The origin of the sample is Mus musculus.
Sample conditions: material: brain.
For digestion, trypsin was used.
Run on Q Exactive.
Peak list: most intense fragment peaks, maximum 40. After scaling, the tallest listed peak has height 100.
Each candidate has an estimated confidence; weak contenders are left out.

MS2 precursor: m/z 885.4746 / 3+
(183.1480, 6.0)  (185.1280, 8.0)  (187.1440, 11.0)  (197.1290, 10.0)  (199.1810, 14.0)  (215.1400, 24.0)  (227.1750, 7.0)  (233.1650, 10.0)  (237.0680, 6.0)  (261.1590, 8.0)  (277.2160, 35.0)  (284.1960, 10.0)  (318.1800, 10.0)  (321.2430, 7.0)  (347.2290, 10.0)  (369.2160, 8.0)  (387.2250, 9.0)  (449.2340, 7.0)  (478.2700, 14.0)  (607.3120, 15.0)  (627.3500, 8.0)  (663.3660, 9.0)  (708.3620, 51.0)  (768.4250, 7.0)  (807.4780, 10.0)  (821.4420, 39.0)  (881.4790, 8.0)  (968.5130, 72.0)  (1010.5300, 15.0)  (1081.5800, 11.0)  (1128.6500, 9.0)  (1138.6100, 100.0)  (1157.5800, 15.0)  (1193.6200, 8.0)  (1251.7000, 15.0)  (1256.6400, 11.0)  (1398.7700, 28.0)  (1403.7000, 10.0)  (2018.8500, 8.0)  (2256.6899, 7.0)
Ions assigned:
ion	m/z
y3	347.2290
y4	478.2700
y5	607.3120
y6	708.3620
y7	821.4420
y8	968.5130
y9	1081.5800
y10	1138.6100
y11	1251.7000
y12	1398.7700
b2	215.1400
b4	387.2250
b6	663.3660
b8	881.4790
b9	1010.5300
b10	1157.5800
b11	1256.6400
b12	1403.7000
b2-H2O	197.1290
b4-H2O	369.2160
a2	187.1440
int(AL)	185.1280
int(FL-CO)	233.1650
int(FL)	261.1590
int(LGL)	284.1960
int(FLG)	318.1800
Peptide: LTTALYFAEFVFLGLFLTEMSLK
How sure: 0.99
Lower-ranked matches: none
Modifications: none
Chemical formula: C130H196N24O33S
Mass error: -3.7 ppm
Intensity explained: 79%
Cleavages seen: 16 of 22
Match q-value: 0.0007
Source protein: Voltage-dependent N-type calcium channel subunit alpha-1B (Cacna1b, O55017)
Protein positions: 510-532
Protein's organism: Mus musculus
Observed mass: 2653.402 Da
Order not shown by the fragments: L1-T2, T3-A4, L5-Y6, F7-A8, S21-K23